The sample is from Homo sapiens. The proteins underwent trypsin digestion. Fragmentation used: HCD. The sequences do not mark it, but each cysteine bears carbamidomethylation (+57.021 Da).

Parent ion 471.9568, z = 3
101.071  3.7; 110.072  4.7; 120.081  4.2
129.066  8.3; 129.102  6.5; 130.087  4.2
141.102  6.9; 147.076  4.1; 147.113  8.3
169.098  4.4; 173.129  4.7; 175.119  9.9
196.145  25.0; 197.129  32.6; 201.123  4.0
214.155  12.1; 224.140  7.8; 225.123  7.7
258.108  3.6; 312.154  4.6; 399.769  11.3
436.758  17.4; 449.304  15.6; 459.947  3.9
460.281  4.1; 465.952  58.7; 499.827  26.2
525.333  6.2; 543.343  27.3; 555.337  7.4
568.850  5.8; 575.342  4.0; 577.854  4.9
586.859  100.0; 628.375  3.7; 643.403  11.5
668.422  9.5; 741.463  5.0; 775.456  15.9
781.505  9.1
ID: QLSSTVLLQRLR (0.99)
Error: +1.6 ppm; Matched intensity: 65%; Protein match: E3 SUMO-protein ligase PIAS1 (PIAS1, O75925); Observed mass: 1412.849 Da
Interpreted peaks:
101.071  3.7 a1; 110.072  4.7 ?; 120.081  4.2 ?
129.066  8.3 ?; 129.102  6.5 ?; 130.087  4.2 ?
141.102  6.9 ?; 147.076  4.1 ?; 147.113  8.3 ?
169.098  4.4 ?; 173.129  4.7 int(LS-CO); 175.119  9.9 y1
196.145  25.0 ?; 197.129  32.6 ?; 201.123  4.0 int(LS)
214.155  12.1 a2; 224.140  7.8 b2-H2O; 225.123  7.7 b2-NH3
258.108  3.6 ?; 312.154  4.6 b3-NH3; 399.769  11.3 y6^2+
436.758  17.4 ?; 449.304  15.6 y7^2+; 459.947  3.9 ?
460.281  4.1 ?; 465.952  58.7 prec-H2O^3+; 499.827  26.2 y8^2+
525.333  6.2 ?; 543.343  27.3 y9^2+; 555.337  7.4 y4-NH3
568.850  5.8 ?; 575.342  4.0 ?; 577.854  4.9 y10-H2O^2+
586.859  100.0 y10^2+; 628.375  3.7 ?; 643.403  11.5 y11^2+
668.422  9.5 y5-NH3; 741.463  5.0 ?; 775.456  15.9 ?
781.505  9.1 y6-NH3